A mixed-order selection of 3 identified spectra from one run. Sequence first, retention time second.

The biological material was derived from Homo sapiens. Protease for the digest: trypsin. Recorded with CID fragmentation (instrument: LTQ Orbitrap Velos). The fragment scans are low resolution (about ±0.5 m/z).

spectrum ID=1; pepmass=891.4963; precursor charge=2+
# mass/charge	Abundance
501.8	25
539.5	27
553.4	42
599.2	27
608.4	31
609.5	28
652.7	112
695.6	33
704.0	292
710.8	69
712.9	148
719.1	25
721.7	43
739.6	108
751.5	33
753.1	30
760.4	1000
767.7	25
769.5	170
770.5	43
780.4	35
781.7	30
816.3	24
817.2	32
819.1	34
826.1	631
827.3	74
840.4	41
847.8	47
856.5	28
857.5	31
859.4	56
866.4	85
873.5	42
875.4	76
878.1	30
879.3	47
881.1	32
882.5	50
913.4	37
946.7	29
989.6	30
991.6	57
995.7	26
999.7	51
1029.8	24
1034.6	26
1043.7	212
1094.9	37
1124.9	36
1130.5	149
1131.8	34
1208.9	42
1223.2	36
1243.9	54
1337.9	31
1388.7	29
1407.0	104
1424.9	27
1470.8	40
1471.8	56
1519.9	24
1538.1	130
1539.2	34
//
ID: LVVGGLLSPEEDQSLLL (secure, 99%)
Identified fragments: y9 1043.7, y10 1130.5, b15 1538.1, b7 652.7, b8 739.6, b14-H2O 1407.0, y11 1243.9, b8-H2O 721.7, b11 1094.9, b15 iso1 1539.2, b13 1337.9, y8 946.7, b6 539.5, b14 1424.9, b15-H2O 1519.9
RT (min): 75.5

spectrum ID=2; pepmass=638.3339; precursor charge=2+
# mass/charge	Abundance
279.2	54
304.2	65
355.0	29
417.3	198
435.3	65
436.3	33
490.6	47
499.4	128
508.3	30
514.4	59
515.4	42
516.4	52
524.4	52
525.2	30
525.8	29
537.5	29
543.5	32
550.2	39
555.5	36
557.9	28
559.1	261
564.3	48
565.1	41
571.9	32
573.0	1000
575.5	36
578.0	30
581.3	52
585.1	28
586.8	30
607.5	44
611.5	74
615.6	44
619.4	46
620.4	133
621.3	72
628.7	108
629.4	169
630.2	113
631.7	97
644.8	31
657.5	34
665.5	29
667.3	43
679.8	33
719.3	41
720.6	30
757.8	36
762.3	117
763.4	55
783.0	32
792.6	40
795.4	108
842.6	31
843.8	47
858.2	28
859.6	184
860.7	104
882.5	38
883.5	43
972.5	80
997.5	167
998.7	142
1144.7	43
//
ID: FRLPPPSSDFL (secure, 99%)
Identified fragments: b10++ 573.0, b3 417.3, y8 859.6, parent-H2O++ 629.4, b9 997.5, b9++ 499.4, y7 762.3, b7 795.4, y8 iso1 860.7, y9 972.5, b5 611.5, b2 304.2, b4 514.4, y7 iso1 763.4, y2 279.2, b10 1144.7, y5-H2O 550.2, b8 882.5
RT (min): 61.0

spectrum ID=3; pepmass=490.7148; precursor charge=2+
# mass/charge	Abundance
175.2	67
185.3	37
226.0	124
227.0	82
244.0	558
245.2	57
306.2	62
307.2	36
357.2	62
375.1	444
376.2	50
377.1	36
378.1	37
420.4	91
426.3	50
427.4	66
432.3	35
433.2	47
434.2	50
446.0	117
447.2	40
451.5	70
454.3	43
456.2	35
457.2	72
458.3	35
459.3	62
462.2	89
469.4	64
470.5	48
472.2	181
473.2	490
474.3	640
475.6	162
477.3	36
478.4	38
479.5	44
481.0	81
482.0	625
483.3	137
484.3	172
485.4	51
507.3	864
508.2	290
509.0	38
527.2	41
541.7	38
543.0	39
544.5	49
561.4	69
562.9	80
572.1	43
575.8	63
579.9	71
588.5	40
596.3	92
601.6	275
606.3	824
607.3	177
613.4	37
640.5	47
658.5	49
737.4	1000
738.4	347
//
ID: DQMVSNMR (secure, 99%)
Identified fragments: y6 737.4, y4 507.3, y5 606.3, b4 474.3, parent-H2O++ 482.0, b2 244.0, b3 375.1, y6 iso1 738.4, y4 iso1 508.2, y5 iso1 607.3, b2-H2O 226.0, y3 420.4, b4-NH3 457.2, b5 561.4, y1 175.2, b3-H2O 357.2, y2 306.2, b3 iso1 376.2, b4-H2O 456.2
RT (min): 30.5